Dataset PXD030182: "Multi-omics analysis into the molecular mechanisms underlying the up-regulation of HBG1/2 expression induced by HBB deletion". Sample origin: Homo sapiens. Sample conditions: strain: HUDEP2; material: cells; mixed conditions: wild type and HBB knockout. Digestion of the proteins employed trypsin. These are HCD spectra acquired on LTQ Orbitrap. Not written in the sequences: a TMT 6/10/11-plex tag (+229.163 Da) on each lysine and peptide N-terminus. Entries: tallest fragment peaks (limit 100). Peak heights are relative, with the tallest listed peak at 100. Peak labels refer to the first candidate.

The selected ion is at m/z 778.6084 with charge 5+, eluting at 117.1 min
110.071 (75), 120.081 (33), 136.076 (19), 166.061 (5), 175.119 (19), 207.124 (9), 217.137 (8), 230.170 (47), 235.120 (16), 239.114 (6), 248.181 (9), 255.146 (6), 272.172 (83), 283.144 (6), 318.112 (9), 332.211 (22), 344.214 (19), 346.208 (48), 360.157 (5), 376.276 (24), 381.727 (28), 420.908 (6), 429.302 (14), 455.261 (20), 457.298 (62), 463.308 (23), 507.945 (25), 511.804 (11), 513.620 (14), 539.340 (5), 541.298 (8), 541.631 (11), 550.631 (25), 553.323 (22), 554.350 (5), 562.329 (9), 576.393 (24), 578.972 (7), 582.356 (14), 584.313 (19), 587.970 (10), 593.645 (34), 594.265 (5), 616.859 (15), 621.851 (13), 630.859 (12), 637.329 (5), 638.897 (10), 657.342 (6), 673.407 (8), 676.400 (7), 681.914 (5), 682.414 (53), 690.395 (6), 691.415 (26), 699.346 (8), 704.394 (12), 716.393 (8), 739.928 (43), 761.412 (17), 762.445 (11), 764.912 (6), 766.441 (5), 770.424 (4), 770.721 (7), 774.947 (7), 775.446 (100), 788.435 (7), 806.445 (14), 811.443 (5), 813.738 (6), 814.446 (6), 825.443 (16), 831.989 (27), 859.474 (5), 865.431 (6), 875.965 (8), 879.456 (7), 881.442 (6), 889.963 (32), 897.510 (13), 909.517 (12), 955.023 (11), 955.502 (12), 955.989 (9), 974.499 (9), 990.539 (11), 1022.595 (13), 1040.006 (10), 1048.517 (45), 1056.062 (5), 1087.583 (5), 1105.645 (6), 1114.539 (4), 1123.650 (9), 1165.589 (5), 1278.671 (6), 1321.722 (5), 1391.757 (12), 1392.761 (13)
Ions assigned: 376.276: y1, 463.308: y2, 576.393: y3, 806.445: y5, 582.356: y6++, 638.897: y7++, 682.414: y8++, 739.928: y9++, 775.446: y10++, 831.989: y11++, 897.510: y12++, 955.023: y13++, 990.539: y14++, 1056.062: y15++, 344.214: b1, 457.298: b2, 554.350: b3, 691.415: b4, 346.208: b4++, 762.445: b5, 381.727: b5++, 909.517: b6, 455.261: b6++, 1022.595: b7, 511.804: b7++, 1123.650: b8, 562.329: b8++, 630.859: b9++, 420.908: b9+++, 704.394: b10++, 761.412: b11++, 507.945: b11+++, 825.443: b12++, 550.631: b12+++, 889.963: b13++, 593.645: b13+++, 637.329: b14+++, 1048.517: b16++, 699.346: b16+++, 673.407: y4-H2O, 788.435: y5-H2O, 766.441: y10-H2O++, 1105.645: b8-H2O, 553.323: b8-H2O++, 621.851: b9-H2O++, 1040.006: b16-NH3++, 429.302: a2, 207.124: internal PH-CO, 235.120: internal PH, 239.114: internal TH, 318.112: internal MAD, 360.157: internal DMI, 110.071: imm. H, 120.081: imm. F, 230.170: intact tag
Sequence: NIPHAFITHFNQEMADMIADSLKDDLSK
Confidence in the match: 99%
PTMs: only the fixed ones | Monoisotopic mass: 3888.0159 Da | Precursor mass error: -2.6 ppm | Share of listed intensity explained: 72% | Cleavages seen: 26 of 27 | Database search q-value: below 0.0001 | Observed mass: 3888.006 Da | Order not fixed by the main ion series: none